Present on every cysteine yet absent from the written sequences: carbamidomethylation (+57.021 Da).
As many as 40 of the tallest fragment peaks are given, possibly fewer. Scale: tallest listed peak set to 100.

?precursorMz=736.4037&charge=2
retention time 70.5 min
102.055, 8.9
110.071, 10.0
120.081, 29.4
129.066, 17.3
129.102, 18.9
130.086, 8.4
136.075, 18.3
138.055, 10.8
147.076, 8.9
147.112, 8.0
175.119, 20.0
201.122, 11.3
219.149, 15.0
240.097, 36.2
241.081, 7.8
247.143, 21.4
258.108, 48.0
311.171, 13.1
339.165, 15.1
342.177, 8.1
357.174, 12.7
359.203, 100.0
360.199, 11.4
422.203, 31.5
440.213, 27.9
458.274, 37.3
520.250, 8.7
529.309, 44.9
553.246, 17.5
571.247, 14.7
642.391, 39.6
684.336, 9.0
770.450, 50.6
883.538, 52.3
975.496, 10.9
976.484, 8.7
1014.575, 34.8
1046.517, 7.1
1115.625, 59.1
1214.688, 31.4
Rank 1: EQVTMLQIAVPSR - near certain, 99%
Theoretical neutral mass: 1470.7864 Da
Precursor mass error: +4.3 ppm
Explained intensity: 71%
Cleavages seen: 10 of 12
Organism: Nasonia vitripennis
Observed mass: 1470.793 Da
Interpreted peaks:
102.055: a1
175.119: y1
201.122: internal VT
240.097: b2-H2O
241.081: b2-NH3
258.108: b2
339.165: b3-H2O
342.177: y3-NH3
357.174: b3
359.203: y3
440.213: b4-H2O
458.274: y4
529.309: y5
571.247: b5-H2O
642.391: y6
684.336: b6-H2O
770.450: y7
883.538: y8
1014.575: y9
1115.625: y10
1214.688: y11

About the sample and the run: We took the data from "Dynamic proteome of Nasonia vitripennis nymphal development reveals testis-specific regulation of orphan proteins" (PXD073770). Source species: Nasonia vitripennis. Digestion protease: trypsin. Recorded on Q Exactive HF.